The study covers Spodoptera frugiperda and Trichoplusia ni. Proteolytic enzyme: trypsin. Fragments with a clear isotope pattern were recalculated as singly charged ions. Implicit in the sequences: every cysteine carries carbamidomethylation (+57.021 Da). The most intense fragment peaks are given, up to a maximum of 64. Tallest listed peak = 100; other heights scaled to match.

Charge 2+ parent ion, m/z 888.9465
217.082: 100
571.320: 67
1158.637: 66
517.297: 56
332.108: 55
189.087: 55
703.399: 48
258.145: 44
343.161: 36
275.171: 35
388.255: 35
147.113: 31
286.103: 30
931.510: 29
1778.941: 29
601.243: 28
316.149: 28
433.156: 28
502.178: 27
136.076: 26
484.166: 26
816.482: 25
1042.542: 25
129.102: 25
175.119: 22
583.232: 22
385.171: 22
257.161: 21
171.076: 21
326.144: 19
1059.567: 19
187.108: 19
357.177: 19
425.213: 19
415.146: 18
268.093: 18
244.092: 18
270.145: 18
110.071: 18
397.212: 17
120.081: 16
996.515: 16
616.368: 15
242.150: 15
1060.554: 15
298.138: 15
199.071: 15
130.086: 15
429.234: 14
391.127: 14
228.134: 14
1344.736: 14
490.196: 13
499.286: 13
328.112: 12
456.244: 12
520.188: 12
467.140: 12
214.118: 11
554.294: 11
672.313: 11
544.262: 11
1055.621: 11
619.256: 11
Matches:
#1 SEDTSVVQDISVEIQK, probability 0.99
PTMs: none
Theoretical neutral mass: 1775.8789 Da
Mass error: -0.2 ppm
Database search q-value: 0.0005
Order not fixed by the main ion series: S1-E2
Assigned peaks:
- 129.102: y1-18
- 130.086: y1-17
- 147.113: y1
- 187.108: SV internal
- 189.087: a2
- 199.071: b2-18
- 217.082: b2
- 228.134: VQ internal
- 242.150: IQ internal
- 244.092: QD internal
- 257.161: y2-18
- 258.145: y2-17
- 275.171: y2
- 298.138: DIS-18 internal
- 316.149: DIS internal
- 332.108: b3
- 343.161: VQD internal
- 357.177: QDI internal
- 388.255: y3
- 415.146: b4-18
- 429.234: ISVE internal
- 433.156: b4
- 456.244: VQDI internal
- 499.286: y4-18
- 502.178: b5-18
- 517.297: y4
- 520.188: b5
- 601.243: b6-18
- 616.368: y5
- 619.256: b6
- 703.399: y6
- 816.482: y7
- 931.510: y8
- 1042.542: y9-17
- 1059.567: y9
- 1158.637: y10
- 1344.736: y12